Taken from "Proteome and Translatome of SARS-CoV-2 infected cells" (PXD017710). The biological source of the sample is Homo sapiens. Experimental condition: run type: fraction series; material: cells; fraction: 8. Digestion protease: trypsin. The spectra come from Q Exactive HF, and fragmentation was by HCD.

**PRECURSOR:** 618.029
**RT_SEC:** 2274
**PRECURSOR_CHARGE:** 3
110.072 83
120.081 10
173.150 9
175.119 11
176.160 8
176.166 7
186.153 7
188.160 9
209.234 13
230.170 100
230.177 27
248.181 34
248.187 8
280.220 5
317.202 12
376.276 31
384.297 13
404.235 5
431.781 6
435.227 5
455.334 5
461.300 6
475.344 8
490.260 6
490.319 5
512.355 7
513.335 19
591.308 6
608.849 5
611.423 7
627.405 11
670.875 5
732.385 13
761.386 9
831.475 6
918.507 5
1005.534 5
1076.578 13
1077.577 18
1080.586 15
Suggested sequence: [+229.1629]-K[+229.1629]FQSFQDHK[+229.1629] 90%
Modified residues: a TMT 6/10/11-plex tag on the N-terminus, a TMT 6/10/11-plex tag on K1 and a TMT 6/10/11-plex tag on K9
Calculated mass: 1851.0612 Da
Bonds covered: 3 of 8
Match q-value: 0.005
Source protein: Protein FRG1 (FRG1, Q14331)
Observed mass: 1851.065 Da
Order not shown by the fragments: K1-Q3, S4-D7
Peaks accounted for: 110.07 -> immonium H, 120.08 -> immonium F, 230.17 -> intact tag, 376.28 -> y1, 431.78 -> b3^2, 513.34 -> y2